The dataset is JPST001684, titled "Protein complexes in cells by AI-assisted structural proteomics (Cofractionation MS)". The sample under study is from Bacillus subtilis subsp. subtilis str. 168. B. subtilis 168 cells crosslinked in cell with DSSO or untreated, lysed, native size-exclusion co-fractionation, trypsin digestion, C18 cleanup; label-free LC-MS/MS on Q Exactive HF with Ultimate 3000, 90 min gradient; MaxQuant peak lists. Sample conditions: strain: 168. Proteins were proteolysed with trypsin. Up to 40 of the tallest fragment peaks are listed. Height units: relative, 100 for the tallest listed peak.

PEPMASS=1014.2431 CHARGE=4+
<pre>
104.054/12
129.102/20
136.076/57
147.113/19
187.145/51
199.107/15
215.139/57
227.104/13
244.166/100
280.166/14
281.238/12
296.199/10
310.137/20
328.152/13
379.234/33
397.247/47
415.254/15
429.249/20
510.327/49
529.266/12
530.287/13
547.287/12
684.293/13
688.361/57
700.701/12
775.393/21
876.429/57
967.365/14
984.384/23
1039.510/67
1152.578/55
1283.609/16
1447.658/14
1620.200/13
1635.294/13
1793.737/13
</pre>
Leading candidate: TILSLPLDENDEGNPETAVTAENLAYMIYTSGTTGQPK
Confidence: 90%
Calculated monoisotopic mass: 4052.9412 Da
Protein match: Surfactin synthase subunit 2 (srfAB, Q04747)
Taxon: Bacillus subtilis
Residues the ladder does not order: T1-I2, L3-S4, L5-Y26, G32-T33, G35-Q36
Fragment assignments:
ion	m/z
imm(M)	104.05
y(1)-H2O	129.10
imm(Y)	136.08
y(1)	147.11
a(2)	187.15
int. PE-CO	199.11
b(2)	215.14
int. PE	227.10
y(2)	244.17
int. PET-H2O	310.14
int. PET	328.15
b(4)-H2O	397.25
b(4)	415.25
y(4)	429.25
b(5)-H2O	510.33
y(5)	530.29
y(7)	688.36
y(8)	775.39
y(9)	876.43
y(10)	1039.51
y(11)	1152.58
y(12)	1283.61